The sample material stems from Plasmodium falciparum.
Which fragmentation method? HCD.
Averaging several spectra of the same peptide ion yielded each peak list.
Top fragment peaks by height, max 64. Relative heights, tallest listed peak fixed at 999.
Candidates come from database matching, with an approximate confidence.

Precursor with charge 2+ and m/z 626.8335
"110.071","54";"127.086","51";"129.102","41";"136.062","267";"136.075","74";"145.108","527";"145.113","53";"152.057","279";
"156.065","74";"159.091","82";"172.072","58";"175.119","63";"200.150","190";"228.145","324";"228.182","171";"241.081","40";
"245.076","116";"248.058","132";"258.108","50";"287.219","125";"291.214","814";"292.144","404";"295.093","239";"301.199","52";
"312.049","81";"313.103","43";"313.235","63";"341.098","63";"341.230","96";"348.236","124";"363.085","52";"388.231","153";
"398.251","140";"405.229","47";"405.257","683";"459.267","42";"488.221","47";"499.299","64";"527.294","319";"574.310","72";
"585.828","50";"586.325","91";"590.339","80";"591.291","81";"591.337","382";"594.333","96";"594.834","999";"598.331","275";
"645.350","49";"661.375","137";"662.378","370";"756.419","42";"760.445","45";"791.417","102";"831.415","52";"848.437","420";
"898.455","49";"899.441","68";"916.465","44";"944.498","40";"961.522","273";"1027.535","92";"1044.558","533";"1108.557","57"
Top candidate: (itraq4)-M(ox)IGEAWNK(itraq4) [99%]
Modified residues: an iTRAQ 4-plex tag on the N-terminus, oxidation on M1 and an iTRAQ 4-plex tag on K8
Elemental formula: C50[13C]6H89N13[15N]2O15S
Monoisotopic mass: 1251.6525 Da
Stretches of unproven order: none
Fragment ions: 145.11 (intact tag), 159.09 (immonium W), 258.11 (internal GEA), 291.21 (y1), 292.14 (b1), 341.23 (b2-CH4SO), 388.23 (y2-NH3), 398.25 (b3-CH4SO), 405.23 (b2), 405.26 (y2), 527.29 (b4-CH4SO), 574.31 (y3-NH3), 591.29 (b4), 591.34 (y3), 594.83 (precursor-CH4SO^2), 598.33 (b5-CH4SO), 645.35 (y4-NH3), 662.38 (y4), 791.42 (y5), 831.42 (y6-NH3), 898.46 (b7-CH4SO), 944.50 (y7-NH3), 961.52 (y7)